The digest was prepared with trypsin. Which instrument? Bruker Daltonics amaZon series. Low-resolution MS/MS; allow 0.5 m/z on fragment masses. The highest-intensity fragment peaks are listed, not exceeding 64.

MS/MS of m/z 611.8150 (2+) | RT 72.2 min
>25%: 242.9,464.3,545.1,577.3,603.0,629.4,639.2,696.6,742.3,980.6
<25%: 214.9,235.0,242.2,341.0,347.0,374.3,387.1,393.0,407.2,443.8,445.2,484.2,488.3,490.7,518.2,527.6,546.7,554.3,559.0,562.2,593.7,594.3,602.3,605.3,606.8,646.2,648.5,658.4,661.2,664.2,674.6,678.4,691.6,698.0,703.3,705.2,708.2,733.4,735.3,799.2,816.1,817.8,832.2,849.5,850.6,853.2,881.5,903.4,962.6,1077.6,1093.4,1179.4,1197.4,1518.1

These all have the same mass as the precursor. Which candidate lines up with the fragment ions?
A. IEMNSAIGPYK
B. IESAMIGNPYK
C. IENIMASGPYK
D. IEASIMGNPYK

Answer: A (IEMNSAIGPYK). Matched b and y ions stand at 13 for A, 6 for B, 6 for C and 5 for D.

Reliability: 99%
Annotated peaks:
* 242.9 = b(2)
* 374.3 = b(3)
* 407.2 = y(3)
* 464.3 = y(4)
* 488.3 = b(4)
* 490.7 = y(9)^2
* 577.3 = y(5)
* 603.0 = precursor-H2O^2
* 629.4 = b(6)-NH3
* 646.2 = b(6)
* 648.5 = y(6)
* 735.3 = y(7)
* 742.3 = b(7)-NH3
* 849.5 = y(8)
* 850.6 = y(8) iso1
* 962.6 = y(9)-H2O
* 980.6 = y(9)